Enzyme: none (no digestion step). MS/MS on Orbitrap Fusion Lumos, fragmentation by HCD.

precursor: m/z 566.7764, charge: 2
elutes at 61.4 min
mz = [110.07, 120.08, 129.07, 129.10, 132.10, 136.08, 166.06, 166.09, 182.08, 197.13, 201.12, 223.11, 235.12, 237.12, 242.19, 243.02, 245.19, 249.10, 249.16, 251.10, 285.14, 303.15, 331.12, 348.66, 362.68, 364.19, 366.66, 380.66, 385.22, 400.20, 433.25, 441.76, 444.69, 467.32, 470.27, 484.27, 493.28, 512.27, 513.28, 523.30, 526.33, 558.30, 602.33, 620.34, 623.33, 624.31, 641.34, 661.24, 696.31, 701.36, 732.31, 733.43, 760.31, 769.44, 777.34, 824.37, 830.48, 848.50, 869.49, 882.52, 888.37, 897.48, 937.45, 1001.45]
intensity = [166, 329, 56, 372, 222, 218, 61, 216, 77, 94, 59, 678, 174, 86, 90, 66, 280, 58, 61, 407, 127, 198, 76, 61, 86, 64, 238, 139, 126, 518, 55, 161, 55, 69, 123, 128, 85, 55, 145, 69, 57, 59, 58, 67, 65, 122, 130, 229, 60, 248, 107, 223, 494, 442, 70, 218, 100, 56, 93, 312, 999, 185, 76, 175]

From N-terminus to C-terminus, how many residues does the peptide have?
10 residues.

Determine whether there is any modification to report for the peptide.
Yes, modified as follows: oxidation on M4.

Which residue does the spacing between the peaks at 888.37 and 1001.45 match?
The separation is 113.08, consistent with leucine or isoleucine (L/I) at residue mass 113.08.

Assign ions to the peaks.
132.10 is y1 | 245.19 is y2 | 285.14 is b2 | 661.24 is b6 | 331.12 is b6²⁺ | 760.31 is b7 | 380.66 is b7²⁺ | 888.37 is b8 | 444.69 is b8²⁺ | 1001.45 is b9 | 696.31 is b7-CH4SO | 824.37 is b8-CH4SO | 937.45 is b9-CH4SO | 732.31 is a7 | 110.07 is Imm-H | 120.08 is Imm-F

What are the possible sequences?
1) FHDM(+15.99)GGVQLI 0.99

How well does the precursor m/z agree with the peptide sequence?
m/z (calc) = 566.7764; error = 0.0 ppm.

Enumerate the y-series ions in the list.
y1 and y2.

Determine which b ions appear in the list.
b2, b6, b7, b8 and b9.

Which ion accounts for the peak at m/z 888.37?
m/z 888.37 represents b8, namely the first 8 residues (FHDMGGVQ), charge 1+.